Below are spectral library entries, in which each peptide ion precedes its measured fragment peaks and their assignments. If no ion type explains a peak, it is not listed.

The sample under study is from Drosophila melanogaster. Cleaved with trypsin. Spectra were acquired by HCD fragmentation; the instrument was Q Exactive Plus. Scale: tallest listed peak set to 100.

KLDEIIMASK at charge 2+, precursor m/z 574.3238
84.045, 18 [imm(E-H2O)]
84.081, 64 [imm(K-NH3)]
86.097, 100 [imm(L/I)]
88.040, 5 [imm(D)]
101.108, 7 [a1]
102.055, 9 [imm(E)]
129.102, 78 [y1-H2O]
130.087, 10 [y1-NH3]
147.113, 17 [y1]
234.145, 16 [y2]
242.186, 5 [b2]
305.182, 8 [y3]
436.224, 4 [y4]
471.245, 4 [int. LDEI]
565.316, 4 [precursor-H2O++]
565.811, 11 [precursor-NH3++]
712.425, 4 [b6]
906.459, 23 [y8]
1019.544, 16 [y9]
Estimated confidence: firm

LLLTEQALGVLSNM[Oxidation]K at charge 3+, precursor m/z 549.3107
129.102, 56 [y1-H2O]
130.086, 7 [y1-NH3]
147.113, 7 [y1]
157.097, 13 [int. GV]
197.128, 13 [int. LT-H2O]
199.181, 48 [a2]
201.124, 13 [int. LS]
215.139, 9 [int. LT]
227.176, 43 [b2]
231.097, 6 [int. TE]
258.109, 6 [int. EQ]
294.149, 15 [y2]
304.657, 17 [y5++]
359.156, 10 [int. TEQ]
391.164, 6 [y3-NH3]
408.191, 18 [y3]
423.298, 6 [b4-H2O]
430.194, 9 [int. TEQA]
431.225, 29 [y4-CH4SO]
472.242, 8 [int. LTEQ]
495.224, 79 [y4]
544.310, 42 [y5-CH4SO]
570.352, 7 [b5]
590.296, 6 [y5-H2O]
608.308, 88 [y5]
698.408, 19 [b6]
700.399, 43 [y7-CH4SO]
707.373, 14 [y6]
751.434, 16 [b7-H2O]
764.397, 100 [y7]
769.445, 38 [b7]
877.481, 19 [y8]
921.545, 6 [b9-H2O]
939.550, 14 [b9]
948.516, 8 [y9]
Estimated confidence: firm

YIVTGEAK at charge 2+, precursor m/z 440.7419
72.082, 38 [imm(V)]
74.061, 13 [imm(T)]
84.045, 10 [imm(E-H2O)]
84.081, 49 [imm(K-NH3)]
86.097, 85 [imm(L/I)]
102.055, 8 [imm(E)]
129.102, 49 [y1-H2O]
130.087, 14 [y1-NH3]
136.076, 75 [imm(Y)]
147.113, 25 [y1]
201.124, 6 [y2-NH3]
218.150, 13 [y2]
249.160, 100 [a2]
277.155, 24 [b2]
404.214, 7 [y4]
505.261, 22 [y5]
604.331, 79 [y6]
717.412, 8 [y7]
Estimated confidence: firm

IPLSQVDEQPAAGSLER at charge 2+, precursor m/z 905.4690
175.119, 12 [y1]
183.149, 23 [a2]
211.144, 41 [b2]
216.098, 5 [int. SQ]
243.134, 5 [int. LE]
280.166, 4 [int. PLS-H2O]
298.177, 8 [int. PLS]
324.228, 10 [b3]
393.250, 4 [b4-H2O]
411.259, 11 [b4]
417.244, 5 [y3]
426.235, 9 [int. PLSQ]
521.309, 7 [b5-H2O]
525.304, 18 [int. PLSQV]
539.318, 20 [b5]
561.299, 19 [y5]
610.392, 4 [a6]
632.336, 12 [y6]
638.388, 17 [b6]
640.332, 8 [int. PLSQVD]
703.373, 4 [y7]
753.413, 18 [b7]
800.427, 100 [y8]
839.926, 9 [y16-H2O++]
848.929, 68 [y16++]
882.456, 7 [b8]
896.464, 18 [precursor-H2O++]
896.964, 27 [precursor-NH3++]
911.461, 4 [y9-NH3]
928.483, 27 [y9]
992.500, 6 [b9-H2O]
1010.513, 17 [b9]
1039.516, 4 [y10-H2O]
1057.525, 28 [y10]
1172.554, 61 [y11]
1271.625, 39 [y12]
1399.679, 15 [y13]
1486.713, 45 [y14]
1599.802, 20 [y15]
Estimated confidence: firm

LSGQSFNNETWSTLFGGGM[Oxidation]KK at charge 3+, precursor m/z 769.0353
159.092, 40 [imm(W)]
173.129, 50 [a2]
186.088, 24 [int. GQ]
201.124, 49 [b2]
240.135, 16 [y4++]
244.093, 7 [int. NE]
255.109, 7 [int. SGQ-H2O]
273.120, 25 [int. SGQ]
370.692, 15 [y7++]
386.203, 17 [b4]
479.266, 8 [y4]
529.309, 12 [y6-CH4SO]
536.287, 8 [y5]
593.307, 68 [y6]
676.379, 26 [y7-CH4SO]
729.355, 9 [y13++]
740.376, 59 [y7]
786.379, 18 [y14++]
789.466, 8 [y8-CH4SO]
834.890, 8 [y15-NH3++]
843.401, 45 [y15++]
853.462, 16 [y8]
884.936, 8 [y16-CH4SO++]
890.509, 11 [y9-CH4SO]
916.935, 58 [y16++]
928.451, 16 [y17-CH4SO++]
951.447, 11 [y17-H2O++]
951.948, 23 [y17-H2O++ isotope]
954.509, 19 [y9]
960.452, 100 [y17++]
977.546, 12 [y10-CH4SO]
1015.962, 9 [y18-NH3++]
1020.992, 15 [y19-CH4SO++]
1024.483, 16 [y18++]
1041.539, 41 [y10]
1044.478, 10 [y19-NH3++]
1052.991, 45 [y19++]
1060.467, 10 [b10-H2O]
1061.468, 11 [b10-H2O isotope]
1064.513, 17 [y20-CH4SO++]
1078.481, 8 [b10]
1087.995, 10 [y20-NH3++]
1096.506, 47 [y20++]
1227.618, 16 [y11]
1328.672, 21 [y12]
1457.708, 7 [y13]
Estimated confidence: firm

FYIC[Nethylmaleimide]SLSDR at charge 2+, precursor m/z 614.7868
86.097, 96 [imm(L/I)]
88.040, 3 [imm(D)]
120.081, 86 [imm(F)]
136.076, 60 [imm(Y)]
173.129, 15 [int. SL-CO]
175.119, 28 [y1]
183.113, 5 [int. SL-H2O]
201.123, 11 [int. SL]
283.144, 100 [a2]
311.139, 57 [b2]
314.153, 4 [int. IC[Nethylmaleimide]-CO]
342.148, 3 [int. IC[Nethylmaleimide]]
377.178, 6 [y3]
424.224, 4 [b3]
490.264, 5 [y4]
577.294, 26 [y5]
787.341, 3 [y6-H2O]
805.351, 78 [y6]
918.435, 82 [y7]
1081.497, 10 [y8]
Estimated confidence: firm